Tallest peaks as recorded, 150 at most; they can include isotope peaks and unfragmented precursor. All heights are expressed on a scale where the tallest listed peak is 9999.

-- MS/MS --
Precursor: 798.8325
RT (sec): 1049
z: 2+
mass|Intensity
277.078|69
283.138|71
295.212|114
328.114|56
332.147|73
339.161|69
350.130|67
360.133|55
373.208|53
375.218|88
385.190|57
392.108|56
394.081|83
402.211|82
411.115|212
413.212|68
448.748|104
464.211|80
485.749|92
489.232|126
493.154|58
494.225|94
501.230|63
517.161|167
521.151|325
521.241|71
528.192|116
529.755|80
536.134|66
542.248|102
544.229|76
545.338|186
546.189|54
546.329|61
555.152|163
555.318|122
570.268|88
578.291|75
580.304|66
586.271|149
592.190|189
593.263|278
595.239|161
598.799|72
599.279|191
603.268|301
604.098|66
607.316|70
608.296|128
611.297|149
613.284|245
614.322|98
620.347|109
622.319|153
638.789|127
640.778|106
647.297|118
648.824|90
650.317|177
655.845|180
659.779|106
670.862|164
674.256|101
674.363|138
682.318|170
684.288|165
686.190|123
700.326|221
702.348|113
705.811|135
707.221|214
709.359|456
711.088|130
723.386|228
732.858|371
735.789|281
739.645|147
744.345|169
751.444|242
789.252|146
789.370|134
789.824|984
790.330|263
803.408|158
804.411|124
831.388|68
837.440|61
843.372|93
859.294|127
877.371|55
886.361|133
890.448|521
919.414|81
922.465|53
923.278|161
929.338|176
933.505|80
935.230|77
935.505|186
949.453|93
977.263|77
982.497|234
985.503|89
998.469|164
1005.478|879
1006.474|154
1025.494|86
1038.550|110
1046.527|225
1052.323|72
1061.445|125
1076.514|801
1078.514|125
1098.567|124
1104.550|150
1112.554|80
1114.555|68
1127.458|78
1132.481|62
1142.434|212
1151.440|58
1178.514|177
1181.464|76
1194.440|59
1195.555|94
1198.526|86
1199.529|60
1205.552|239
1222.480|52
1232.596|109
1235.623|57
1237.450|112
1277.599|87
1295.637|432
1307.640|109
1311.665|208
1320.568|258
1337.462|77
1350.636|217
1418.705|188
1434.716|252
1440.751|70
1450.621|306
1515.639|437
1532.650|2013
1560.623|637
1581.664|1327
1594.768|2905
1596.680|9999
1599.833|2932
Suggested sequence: M[+15.9949]EDEADSEEGLDLK [probable, 90%]
Theoretical neutral mass: 1595.6509 Da
Error: -0.3 ppm
Explained intensity: 16%
Cleavages seen: 10 of 13
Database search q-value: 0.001
Precursor neutral mass: 1595.650 Da
Stretches of unproven order: M1-E2, G10-L11, L13-K14
Interpreted peaks: 789.82 p-H2O++ | 1005.48 y9 | 1076.51 y10 | 890.45 y8 | 521.15 b4 | 603.27 y11++ | 790.33 p-H2O++ isotope | 1320.57 y12 | 1205.55 y11 | 707.22 b6 | 592.19 b5 | 545.34 y5 | 923.28 b8 | 803.41 y7 | 1006.47 y9 isotope | 674.36 y6 | 859.29 b8-CH4SO | 804.41 y7 isotope | 528.19 b5-CH4SO | 494.23 y9-H2O++ | 375.22 y3 | 402.21 y7++ | 529.76 y10-H2O++ | 1337.46 b12 | 1052.32 b9 | 328.11 b3-CH4SO | 392.11 b3

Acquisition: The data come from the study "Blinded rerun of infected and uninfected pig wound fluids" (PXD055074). The sample material stems from Sus scrofa domesticus. Experimental condition: material: wound fluid from dressing; time: 24 hours post infection (day 1); extract: endogenous peptides (30 kDa filtrate). Peptides were generated by digestion with trypsin. MS/MS acquired on timsTOF HT.